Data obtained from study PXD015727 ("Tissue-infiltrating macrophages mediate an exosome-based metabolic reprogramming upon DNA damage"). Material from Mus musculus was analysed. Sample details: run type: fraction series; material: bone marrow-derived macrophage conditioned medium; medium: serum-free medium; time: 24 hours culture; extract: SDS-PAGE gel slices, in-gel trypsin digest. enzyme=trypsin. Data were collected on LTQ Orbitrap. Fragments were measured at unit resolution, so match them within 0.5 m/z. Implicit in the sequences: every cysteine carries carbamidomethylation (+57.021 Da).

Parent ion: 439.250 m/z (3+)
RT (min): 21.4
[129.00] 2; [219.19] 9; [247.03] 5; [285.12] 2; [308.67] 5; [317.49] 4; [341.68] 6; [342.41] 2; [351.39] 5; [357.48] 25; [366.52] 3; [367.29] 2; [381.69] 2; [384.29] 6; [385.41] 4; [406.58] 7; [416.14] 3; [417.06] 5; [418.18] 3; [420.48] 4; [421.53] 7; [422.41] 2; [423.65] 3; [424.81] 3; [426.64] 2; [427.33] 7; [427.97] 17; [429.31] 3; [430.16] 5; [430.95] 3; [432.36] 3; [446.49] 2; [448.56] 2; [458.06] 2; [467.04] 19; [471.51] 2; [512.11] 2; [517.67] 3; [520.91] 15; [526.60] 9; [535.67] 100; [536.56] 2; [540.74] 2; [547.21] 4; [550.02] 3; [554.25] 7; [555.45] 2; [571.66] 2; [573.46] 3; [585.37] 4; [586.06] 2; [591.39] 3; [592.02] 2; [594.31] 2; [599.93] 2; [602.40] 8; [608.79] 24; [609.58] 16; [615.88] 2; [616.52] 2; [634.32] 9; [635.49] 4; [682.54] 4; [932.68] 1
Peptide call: VFHGLKSTEVAK, firm
Elemental formula: C60H98N16O17; Monoisotopic mass: 1314.7296 Da; Matched intensity: 56%; Cleavages seen: 7 of 11; Source protein: Plastin-2 (Lcp1, Q61233); Position in protein: 77-88; Taxon: Mus musculus; Order taken from the database: G4-L5, T8-A11
Peak annotations: 219.19 (a2), 247.03 (b2), 341.68 (b6^2), 357.48 (y10^3), 381.69 (y7^2), 384.29 (b3), 467.04 (y9^2), 526.60 (y10-H2O^2 or y10-NH3^2), 535.67 (y10^2), 547.21 (y5), 554.25 (b5), 555.45 (b5+i), 585.37 (b11^2), 608.79 (y11^2), 634.32 (y6), 635.49 (y6+i), 682.54 (b6)